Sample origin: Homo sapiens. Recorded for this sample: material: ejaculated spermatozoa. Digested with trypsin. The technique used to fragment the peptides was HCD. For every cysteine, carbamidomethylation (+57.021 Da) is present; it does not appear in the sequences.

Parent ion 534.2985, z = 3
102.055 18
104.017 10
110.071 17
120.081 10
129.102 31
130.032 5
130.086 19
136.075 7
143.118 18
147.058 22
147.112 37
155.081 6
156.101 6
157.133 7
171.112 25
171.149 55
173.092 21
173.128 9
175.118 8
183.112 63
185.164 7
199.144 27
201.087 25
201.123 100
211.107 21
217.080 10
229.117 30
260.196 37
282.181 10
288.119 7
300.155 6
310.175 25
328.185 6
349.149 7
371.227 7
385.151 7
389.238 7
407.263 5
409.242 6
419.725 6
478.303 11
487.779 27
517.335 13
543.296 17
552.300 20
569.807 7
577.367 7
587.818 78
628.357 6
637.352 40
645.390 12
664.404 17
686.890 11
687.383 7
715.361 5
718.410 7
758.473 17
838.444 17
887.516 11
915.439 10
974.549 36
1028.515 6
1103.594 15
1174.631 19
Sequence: EVVVAESELQKELK, probability 0.99
Modifications: none | From protein: Protein DPCD (DPCD, Q9BVM2) | Residues: 175-188 | Taxon: Homo sapiens
Explained peaks: y1 (147.112) | y2 (260.196) | y3 (389.238) | y4 (517.335) | y5 (645.390) | y6 (758.473) | y7 (887.516) | y8 (974.549) | y8(2+) (487.779) | y9 (1103.594) | y9(2+) (552.300) | y10 (1174.631) | y10(2+) (587.818) | y11(2+) (637.352) | y12(2+) (686.890) | b2 (229.117) | b3 (328.185) | y1-18 (129.102) | y1-17 (130.086) | y3-18 (371.227) | y9-18(2+) (543.296) | b2-18 (211.107) | b3-18 (310.175) | b4-18 (409.242) | a1 (102.055) | a2 (201.123) | internal-VA-28 (143.118) | internal-VA (171.112) | internal-VV-28 (171.149) | internal-AE-28 (173.092) | internal-VV (199.144) | internal-AE (201.087) | internal-ES (217.080) | internal-AES (288.119) | internal-VAE (300.155)